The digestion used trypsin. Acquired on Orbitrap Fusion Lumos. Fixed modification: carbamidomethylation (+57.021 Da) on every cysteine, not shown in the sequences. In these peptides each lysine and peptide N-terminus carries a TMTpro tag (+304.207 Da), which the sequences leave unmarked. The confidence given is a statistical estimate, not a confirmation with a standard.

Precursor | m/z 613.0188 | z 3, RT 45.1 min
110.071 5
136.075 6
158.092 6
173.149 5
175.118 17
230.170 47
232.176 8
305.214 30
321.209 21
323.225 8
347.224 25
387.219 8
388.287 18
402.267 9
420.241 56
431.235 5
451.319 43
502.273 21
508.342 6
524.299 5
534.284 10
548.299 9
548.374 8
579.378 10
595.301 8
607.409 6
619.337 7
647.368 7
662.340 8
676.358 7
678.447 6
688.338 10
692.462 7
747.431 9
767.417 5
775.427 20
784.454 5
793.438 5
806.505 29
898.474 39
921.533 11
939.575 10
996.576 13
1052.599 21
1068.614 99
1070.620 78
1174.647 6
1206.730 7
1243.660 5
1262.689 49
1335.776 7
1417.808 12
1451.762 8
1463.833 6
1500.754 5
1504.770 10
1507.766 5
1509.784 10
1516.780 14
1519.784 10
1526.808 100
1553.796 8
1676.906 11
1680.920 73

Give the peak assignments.
y(1)-NH3 (158.092); y(1) (175.118); whole tag (305.214); b(1) (420.241); y(5) (431.235); y(6) (502.273); y(8) (688.338); y(10) (898.474); b(3) (939.575); b(6) (1206.730); b(7) (1335.776); y(12) (1417.808); b(9) (1463.833)

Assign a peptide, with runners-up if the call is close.
DSKPLGEAGAAGR (very high)

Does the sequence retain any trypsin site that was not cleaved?
None present.